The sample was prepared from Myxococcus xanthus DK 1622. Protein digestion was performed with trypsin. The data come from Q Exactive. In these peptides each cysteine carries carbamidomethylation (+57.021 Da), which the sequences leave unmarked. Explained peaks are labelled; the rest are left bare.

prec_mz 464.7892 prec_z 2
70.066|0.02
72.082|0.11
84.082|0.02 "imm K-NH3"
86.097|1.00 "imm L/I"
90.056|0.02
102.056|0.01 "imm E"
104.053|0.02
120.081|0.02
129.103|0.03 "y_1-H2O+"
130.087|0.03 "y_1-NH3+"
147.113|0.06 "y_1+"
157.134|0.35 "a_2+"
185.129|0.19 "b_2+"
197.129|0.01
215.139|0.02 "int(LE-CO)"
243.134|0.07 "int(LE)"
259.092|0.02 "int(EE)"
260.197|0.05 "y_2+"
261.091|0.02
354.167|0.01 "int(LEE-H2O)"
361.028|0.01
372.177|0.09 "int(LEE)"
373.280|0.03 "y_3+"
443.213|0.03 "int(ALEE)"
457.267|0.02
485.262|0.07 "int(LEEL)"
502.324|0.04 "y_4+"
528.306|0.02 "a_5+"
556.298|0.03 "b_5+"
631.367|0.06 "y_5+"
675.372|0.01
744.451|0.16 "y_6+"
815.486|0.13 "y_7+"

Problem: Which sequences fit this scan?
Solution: LALEELIK, probability 0.99

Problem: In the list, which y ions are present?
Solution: y1, y2, y3, y4, y5, y6 and y7.